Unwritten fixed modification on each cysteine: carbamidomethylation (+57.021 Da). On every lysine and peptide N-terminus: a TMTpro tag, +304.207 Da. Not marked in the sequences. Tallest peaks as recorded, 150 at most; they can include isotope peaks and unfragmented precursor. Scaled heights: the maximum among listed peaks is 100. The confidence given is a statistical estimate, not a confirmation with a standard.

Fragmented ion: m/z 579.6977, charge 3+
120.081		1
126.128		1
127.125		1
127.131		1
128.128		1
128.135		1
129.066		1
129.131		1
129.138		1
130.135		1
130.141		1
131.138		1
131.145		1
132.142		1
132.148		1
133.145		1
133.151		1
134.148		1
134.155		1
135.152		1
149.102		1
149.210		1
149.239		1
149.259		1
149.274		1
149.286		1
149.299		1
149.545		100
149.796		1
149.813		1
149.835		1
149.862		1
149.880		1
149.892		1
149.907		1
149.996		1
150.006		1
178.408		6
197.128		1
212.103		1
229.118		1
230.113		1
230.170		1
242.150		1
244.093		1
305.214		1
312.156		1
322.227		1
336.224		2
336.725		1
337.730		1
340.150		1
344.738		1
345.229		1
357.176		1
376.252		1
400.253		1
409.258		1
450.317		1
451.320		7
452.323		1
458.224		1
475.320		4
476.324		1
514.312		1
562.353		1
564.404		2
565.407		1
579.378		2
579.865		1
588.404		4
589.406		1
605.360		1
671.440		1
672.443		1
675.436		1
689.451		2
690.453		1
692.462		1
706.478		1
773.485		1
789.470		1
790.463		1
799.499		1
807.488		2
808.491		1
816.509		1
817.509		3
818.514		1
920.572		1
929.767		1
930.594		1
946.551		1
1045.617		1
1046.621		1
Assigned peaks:
  451.320 y(1)
  564.404 y(2)
  692.462 y(3)
  807.488 y(4)
  920.572 y(5)
  376.252 b(1)
  475.320 b(2)
  588.404 b(3)
  689.451 b(4)
  817.509 b(5)
  930.594 b(6)
  1045.617 b(7)
  675.436 y(3)-17
  790.463 y(4)-17
  671.440 b(4)-18
  799.499 b(5)-18
  305.214 tag ion
  126.128 tag reporter
  127.125 tag reporter
  127.131 tag reporter
  128.128 tag reporter
  128.135 tag reporter
  129.131 tag reporter
  129.138 tag reporter
  130.135 tag reporter
  130.141 tag reporter
  131.138 tag reporter
  131.145 tag reporter
  132.142 tag reporter
  132.148 tag reporter
  133.145 tag reporter
  133.151 tag reporter
  134.148 tag reporter
  134.155 tag reporter
  135.152 tag reporter
  452.323 y(1) 13C
  476.324 b(2) 13C
  565.407 y(2) 13C
  589.406 b(3) 13C
  672.443 b(4)-18 13C
  690.453 b(4) 13C
  808.491 y(4) 13C
  818.514 b(5) 13C
  1046.621 b(7) 13C
Assignment: AVLTQIDQIK
Confidence: 99%
Modified residues: only the fixed ones; Molecular formula: C66[13C]14H139N15[15N]4O22; Monoisotopic mass: 1736.0693 Da; Share of listed intensity explained: 26%; Bond coverage: 9 of 9; Protein match: Pachytene checkpoint protein 2 homolog (TRIP13, Q15645); Species: Homo sapiens; Observed mass: 1736.071 Da; Peptide ends: one end was not made by the enzyme; Order taken from the database: none

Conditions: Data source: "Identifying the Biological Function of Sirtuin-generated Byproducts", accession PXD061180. Biological source: Homo sapiens. Sample conditions: strain: HCT116; material: cell lysate; extract: soluble fraction after 48-58 °C heat gradient; multiplexed treatments: water control, O-acetyl-ADP-ribose, ADP-ribose, nicotinamide, NAD, AMP (1 mM each). Digest: trypsin. Instrument and fragmentation method: Orbitrap Fusion Lumos, HCD.